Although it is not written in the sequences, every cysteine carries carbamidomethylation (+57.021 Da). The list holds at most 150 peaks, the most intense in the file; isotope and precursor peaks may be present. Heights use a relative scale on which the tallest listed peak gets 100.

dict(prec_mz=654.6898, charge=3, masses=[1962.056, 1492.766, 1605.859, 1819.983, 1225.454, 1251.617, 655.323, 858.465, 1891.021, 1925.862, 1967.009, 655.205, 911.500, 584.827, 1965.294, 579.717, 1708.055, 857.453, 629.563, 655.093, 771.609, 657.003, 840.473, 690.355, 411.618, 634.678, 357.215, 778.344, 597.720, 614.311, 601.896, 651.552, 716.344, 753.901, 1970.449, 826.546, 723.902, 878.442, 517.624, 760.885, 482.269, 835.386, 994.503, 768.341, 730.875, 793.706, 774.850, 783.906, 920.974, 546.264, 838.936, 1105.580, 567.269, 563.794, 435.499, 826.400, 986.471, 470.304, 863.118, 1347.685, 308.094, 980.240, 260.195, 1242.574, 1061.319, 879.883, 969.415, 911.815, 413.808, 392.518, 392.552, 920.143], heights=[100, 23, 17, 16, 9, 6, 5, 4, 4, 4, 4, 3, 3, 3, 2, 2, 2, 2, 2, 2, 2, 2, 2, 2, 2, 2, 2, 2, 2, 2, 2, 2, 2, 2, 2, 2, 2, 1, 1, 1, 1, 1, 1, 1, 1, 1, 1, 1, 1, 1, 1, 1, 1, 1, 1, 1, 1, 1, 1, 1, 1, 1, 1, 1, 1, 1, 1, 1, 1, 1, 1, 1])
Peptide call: AAK[+86.0368]LIQEQHPEEELIK
Reliability: 0.90
Close rivals: none
Mods: hydroxyisobutyrylation on K3
Precursor error: +0.3 ppm
Intensity explained: 63%
Bonds covered: 11 of 15
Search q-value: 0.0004
Cleavage: one end was not made by the enzyme
Interpreted peaks: y2+ = 260.195 | b3+ = 357.215 | b4+ = 470.304 | y11++ = 690.355 | b12++ = 730.875 | b7+ = 840.473 | y7+ = 857.453 | y8+ = 994.503 | b9+ = 1105.580 | y10+ = 1251.617 | y12+ = 1492.766 | y13+ = 1605.859 | y14+ = 1819.983 | y15+ = 1891.021 | precursor+ = 1962.056

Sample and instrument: Species of origin: Mus musculus. Conditions of this sample: material: kidney. Enzyme: trypsin. The mass spectrometer was timsTOF Pro. Where isotope peaks gave a fragment's charge, it was converted to its singly charged m/z.